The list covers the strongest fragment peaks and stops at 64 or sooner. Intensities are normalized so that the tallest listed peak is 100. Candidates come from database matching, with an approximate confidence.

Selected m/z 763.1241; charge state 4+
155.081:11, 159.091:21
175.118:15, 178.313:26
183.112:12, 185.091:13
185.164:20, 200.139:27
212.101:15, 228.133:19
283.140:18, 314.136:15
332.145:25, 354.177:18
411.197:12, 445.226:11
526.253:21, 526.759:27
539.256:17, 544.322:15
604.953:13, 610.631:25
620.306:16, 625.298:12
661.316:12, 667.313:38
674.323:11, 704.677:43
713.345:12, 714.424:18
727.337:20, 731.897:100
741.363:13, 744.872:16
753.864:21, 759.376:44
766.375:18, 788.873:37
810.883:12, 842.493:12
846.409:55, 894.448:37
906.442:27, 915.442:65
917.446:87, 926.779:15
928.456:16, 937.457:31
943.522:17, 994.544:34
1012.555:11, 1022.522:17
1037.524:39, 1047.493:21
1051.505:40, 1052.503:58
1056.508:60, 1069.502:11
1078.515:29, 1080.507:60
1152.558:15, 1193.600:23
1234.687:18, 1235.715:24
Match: QVPQQGQQPGGAPGVPNEQNATQAVQQLR plus an aluminium ion in place of three protons (+23.958 Da), site not determined
Reliability: possible
Measured neutral mass: 3048.467 Da
Fragment matches: 894.448 = b8, 937.457 = y17²⁺, 1078.515 = y21²⁺, 200.139 = a2, 228.133 = b2, 766.375 = b7, 714.424 = y6, 943.522 = y8, 928.456 = y17-H2O²⁺, 620.306 = b6-H2O, 544.322 = y4, 175.118 = y1, 810.883 = y14²⁺, 842.493 = y7, 1069.502 = y21-H2O²⁺

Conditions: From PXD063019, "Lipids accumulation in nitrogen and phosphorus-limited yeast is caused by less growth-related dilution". Species listed for the study: Yarrowia lipolytica and Rhodotorula toruloides. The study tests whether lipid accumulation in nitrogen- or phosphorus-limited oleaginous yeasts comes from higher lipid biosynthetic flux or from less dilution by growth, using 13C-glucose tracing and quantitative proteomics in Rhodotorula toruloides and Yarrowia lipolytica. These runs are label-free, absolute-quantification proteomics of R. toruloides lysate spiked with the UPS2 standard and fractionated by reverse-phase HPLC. Conditions of this sample: strain: IFO0880; material: cells; method: label-free data-dependent acquisition, Orbitrap Fusion Lumos. enzyme=trypsin. Dissociation method: HCD.